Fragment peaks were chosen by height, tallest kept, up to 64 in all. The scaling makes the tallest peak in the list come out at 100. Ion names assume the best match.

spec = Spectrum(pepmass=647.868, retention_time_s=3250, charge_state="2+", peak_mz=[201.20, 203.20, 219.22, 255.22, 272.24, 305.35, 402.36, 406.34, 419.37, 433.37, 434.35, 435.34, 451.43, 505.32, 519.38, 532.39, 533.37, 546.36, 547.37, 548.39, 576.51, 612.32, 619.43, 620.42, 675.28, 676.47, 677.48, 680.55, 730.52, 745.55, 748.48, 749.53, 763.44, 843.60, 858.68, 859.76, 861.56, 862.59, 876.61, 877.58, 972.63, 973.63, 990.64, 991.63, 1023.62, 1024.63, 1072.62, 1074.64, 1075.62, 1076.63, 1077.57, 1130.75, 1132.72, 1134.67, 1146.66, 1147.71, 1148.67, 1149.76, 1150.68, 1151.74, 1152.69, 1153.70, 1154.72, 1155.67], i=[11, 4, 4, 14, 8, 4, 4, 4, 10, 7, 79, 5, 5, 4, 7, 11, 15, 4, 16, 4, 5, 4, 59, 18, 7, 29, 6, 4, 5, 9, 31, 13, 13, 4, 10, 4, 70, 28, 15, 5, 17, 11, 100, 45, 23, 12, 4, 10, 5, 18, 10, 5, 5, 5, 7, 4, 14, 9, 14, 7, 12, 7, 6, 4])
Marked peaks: y2-NH3 255.22 | y2 272.24 | y3-NH3 402.36 | a1 406.34 | y3 419.37 | b1 434.35 | b1 13C 435.34 | a2 519.38 | y4 532.39 | b2 547.37 | b2 13C 548.39 | y5 619.43 | y5 13C 620.42 | b3 676.47 | b3 13C 677.48 | y6-H2O 730.52 | b4-H2O 745.55 | y6 748.48 | y6 13C 749.53 | b4 763.44 | y7-H2O 843.60 | y7 861.56 | y7 13C 862.59 | b5 876.61 | b5 13C 877.58 | b6 1023.62 | b6 13C 1024.63
Peptide matches:
1) (itraq8)-ELESLFPR 99%
Modifications: an iTRAQ 8-plex tag on the N-terminus
Molecular formula: C52[13C]7H95N14[15N]O17
Monoisotopic mass: 1293.7236 Da
Bonds covered: 6 of 7
Observed mass: 1293.721 Da
Order not shown by the fragments: P7-R8

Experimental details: Sample species: Rattus rattus. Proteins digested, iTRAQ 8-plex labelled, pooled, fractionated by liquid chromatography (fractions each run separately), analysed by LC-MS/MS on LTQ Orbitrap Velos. Sample conditions: material: INS-1E insulinoma cells; strain: INS-1E. Protein digestion was performed with trypsin. Measured on LTQ Orbitrap Velos (CID). Expect fragment mass errors of up to 0.5 m/z.